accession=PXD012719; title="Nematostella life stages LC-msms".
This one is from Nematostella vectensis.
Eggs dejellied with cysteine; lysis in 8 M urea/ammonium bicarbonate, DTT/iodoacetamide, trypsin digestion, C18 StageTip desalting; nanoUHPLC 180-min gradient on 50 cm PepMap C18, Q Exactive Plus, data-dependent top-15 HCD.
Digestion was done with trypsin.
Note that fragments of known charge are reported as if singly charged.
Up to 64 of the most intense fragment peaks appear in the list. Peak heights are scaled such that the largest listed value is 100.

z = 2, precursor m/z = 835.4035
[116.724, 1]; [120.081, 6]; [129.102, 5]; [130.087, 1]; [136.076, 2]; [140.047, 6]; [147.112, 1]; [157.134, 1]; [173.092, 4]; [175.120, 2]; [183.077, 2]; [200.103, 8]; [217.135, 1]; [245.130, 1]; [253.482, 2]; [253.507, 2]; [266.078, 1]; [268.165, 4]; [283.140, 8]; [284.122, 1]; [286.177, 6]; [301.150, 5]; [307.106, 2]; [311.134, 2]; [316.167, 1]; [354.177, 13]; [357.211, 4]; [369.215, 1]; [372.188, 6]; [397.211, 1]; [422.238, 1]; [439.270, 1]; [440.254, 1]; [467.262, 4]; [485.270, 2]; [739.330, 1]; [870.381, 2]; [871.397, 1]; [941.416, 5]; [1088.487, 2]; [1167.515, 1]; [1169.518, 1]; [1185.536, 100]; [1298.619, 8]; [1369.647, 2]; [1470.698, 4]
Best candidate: AQTALPFAMNSEFSR, near certain, 99%
PTMs: none
Molecular formula: C73H112N20O23S
Calculated mass: 1668.7930 Da
Share of listed intensity explained: 84%
Bond coverage: 9 of 14
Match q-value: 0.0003
Organism: Nematostella vectensis
Measured neutral mass: 1668.792 Da
Identified fragments: {"y1+": 175.120, "y6+": 739.330, "y7+": 870.381, "y8+": 941.416, "y9+": 1088.487, "y10+": 1185.536, "y11+": 1298.619, "y12+": 1369.647, "y13+": 1470.698, "b2+": 200.103, "b3+": 301.150, "b4+": 372.188, "b5+": 485.270, "y10-H2O+": 1167.515, "b2-NH3+": 183.077, "b3-H2O+": 283.140, "b3-NH3+": 284.122, "b4-H2O+": 354.177, "b5-H2O+": 467.262, "internal-TA": 173.092, "internal-PF-CO": 217.135, "internal-PF": 245.130, "internal-TAL-H2O": 268.165, "internal-TAL": 286.177, "internal-PFA": 316.167, "immonium F": 120.081}